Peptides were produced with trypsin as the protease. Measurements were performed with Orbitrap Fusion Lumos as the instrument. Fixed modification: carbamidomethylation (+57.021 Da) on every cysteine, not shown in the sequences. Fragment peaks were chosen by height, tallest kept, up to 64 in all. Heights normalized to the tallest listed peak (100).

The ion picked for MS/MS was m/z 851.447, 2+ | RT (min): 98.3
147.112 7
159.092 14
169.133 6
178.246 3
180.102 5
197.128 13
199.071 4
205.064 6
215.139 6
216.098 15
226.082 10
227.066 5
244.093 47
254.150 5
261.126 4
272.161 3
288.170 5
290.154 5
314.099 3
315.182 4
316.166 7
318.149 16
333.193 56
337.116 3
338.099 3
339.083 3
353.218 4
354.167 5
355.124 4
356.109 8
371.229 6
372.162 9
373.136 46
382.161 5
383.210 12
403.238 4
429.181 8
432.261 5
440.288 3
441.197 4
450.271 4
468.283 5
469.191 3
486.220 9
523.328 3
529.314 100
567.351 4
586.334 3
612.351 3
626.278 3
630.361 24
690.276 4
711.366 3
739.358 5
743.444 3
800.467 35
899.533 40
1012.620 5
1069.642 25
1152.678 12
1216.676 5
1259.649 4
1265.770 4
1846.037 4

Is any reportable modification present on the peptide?
Yes, it is modified: oxidation on M5.

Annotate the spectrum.
147.112 = y1 | 159.092 = imm(W) | 169.133 = internal PV-CO | 197.128 = internal PV | 205.064 = internal M(ox)G | 215.139 = internal LT | 216.098 = a2 | 226.082 = b2-H2O | 227.066 = b2-NH3 | 244.093 = b2 | 254.150 = internal GLT-H2O | 261.126 = internal LM(ox) | 272.161 = internal GLT | 315.182 = y2-H2O | 316.166 = y2-NH3 | 318.149 = internal LM(ox)G | 333.193 = y2 | 355.124 = b3-H2O | 356.109 = b3-NH3 | 371.229 = internal VGLT | 373.136 = b3 | 383.210 = internal PVW | 432.261 = y3 | 450.271 = y8 2+ | 469.191 = b4-NH3 | 486.220 = b4 | 529.314 = y4 | 612.351 = y5-H2O | 626.278 = b6-CH4SO | 630.361 = y5 | 690.276 = b6 | 739.358 = b7-CH4SO | 743.444 = y6 | 800.467 = y7 | 899.533 = y8 | 1012.620 = y9 | 1069.642 = y10 | 1152.678 = y11-CH4SO | 1216.676 = y11 | 1265.770 = y12-CH4SO

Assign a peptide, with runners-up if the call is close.
NEELM(ox)GIVGLTPVWK (99%)

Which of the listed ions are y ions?
y1, y2, y3, y4, y5, y6, y7, y8, y9, y10 and y11.